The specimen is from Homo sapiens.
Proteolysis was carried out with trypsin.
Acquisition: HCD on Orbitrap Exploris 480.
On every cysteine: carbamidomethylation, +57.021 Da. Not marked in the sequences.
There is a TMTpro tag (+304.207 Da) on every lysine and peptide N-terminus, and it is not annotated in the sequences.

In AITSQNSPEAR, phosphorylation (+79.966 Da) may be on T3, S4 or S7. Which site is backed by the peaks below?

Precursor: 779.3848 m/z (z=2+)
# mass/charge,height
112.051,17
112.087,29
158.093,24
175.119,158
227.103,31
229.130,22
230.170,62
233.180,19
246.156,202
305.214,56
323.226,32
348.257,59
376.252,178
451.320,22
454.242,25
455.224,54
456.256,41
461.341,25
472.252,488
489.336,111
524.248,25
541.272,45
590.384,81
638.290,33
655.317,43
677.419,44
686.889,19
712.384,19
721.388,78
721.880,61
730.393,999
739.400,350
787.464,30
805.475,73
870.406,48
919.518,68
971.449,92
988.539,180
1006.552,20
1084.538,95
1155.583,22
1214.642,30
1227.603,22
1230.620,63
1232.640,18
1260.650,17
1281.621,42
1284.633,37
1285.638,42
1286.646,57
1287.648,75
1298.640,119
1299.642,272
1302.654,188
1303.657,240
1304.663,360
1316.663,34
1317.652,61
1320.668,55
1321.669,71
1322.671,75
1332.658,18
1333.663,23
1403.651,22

It is on S7, making the peptide AITSQNS(ph)PEAR. The observation of b4 at 677.419, b5 at 805.475 and b6 at 919.518 is consistent with S7 and inconsistent with S4. Take b3 at 590.384, b5 at 805.475 and b6 at 919.518: this evidence fits S7 and not T3.

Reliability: confident
Interpreted peaks: {"175.119": "y1", "246.156": "y2", "472.252": "y4", "376.252": "b1", "489.336": "b2", "590.384": "b3", "677.419": "b4", "805.475": "b5", "919.518": "b6", "158.093": "y1-NH3", "229.130": "y2-NH3", "454.242": "y4-H2O", "455.224": "y4-NH3", "541.272": "y5-H3PO4", "655.317": "y6-H3PO4", "870.406": "y8-H3PO4", "971.449": "y9-H3PO4", "1084.538": "y10-H3PO4", "787.464": "b5-H2O", "988.539": "b7-H3PO4", "1214.642": "b9-H3PO4", "348.257": "a1", "461.341": "a2", "730.393": "precursor-H3PO4^2", "227.103": "int PE", "112.087": "imm(R-NH3)", "305.214": "cleaved tag"}